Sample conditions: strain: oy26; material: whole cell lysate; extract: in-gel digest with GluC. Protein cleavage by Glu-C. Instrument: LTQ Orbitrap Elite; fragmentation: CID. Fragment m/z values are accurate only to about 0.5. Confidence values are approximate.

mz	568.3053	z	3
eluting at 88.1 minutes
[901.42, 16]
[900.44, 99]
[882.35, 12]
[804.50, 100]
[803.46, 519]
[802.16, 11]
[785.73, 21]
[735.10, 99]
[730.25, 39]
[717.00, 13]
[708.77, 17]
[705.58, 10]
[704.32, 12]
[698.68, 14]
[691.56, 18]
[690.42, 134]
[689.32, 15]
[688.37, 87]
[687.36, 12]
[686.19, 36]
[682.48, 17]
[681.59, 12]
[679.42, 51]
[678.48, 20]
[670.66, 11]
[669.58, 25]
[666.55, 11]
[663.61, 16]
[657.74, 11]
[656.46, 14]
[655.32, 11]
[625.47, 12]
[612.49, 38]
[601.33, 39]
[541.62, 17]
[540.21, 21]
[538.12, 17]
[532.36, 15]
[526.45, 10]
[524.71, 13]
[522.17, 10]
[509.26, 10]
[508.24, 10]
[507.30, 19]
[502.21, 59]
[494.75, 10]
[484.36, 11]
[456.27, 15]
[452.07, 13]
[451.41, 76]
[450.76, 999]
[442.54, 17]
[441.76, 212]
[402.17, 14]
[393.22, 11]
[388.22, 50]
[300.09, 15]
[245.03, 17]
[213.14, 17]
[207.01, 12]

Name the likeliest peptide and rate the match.
SFLKDVIPDSVRTPE
P(correct): 0.99
Other possibilities: none close

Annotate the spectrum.
502.21 y4 | 688.37 y6 +SV | 678.48 y12^2 | 735.10 y13^2 +L | 690.42 b6 | 679.42 b12^2 | 669.58 y12-H2O^2 | 441.76 b8-H2O^2 or y8-H2O^2 | 450.76 y8^2 or b8^2 | 803.46 b7 or y7 | 900.44 y8 or b8 | 689.32 y6 M+1 | 691.56 b6 M+1

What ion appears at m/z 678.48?
Peak m/z 678.48 -> y12^2: the last 12 residues (KDVIPDSVRTPE), charge 2+.

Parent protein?
Putative glycine dehydrogenase (decarboxylating), mitochondrial (gcv2, Q09785), residues 89 to 103.

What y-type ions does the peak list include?
y4, y6, y12 and y13.

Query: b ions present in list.
b6 and b12.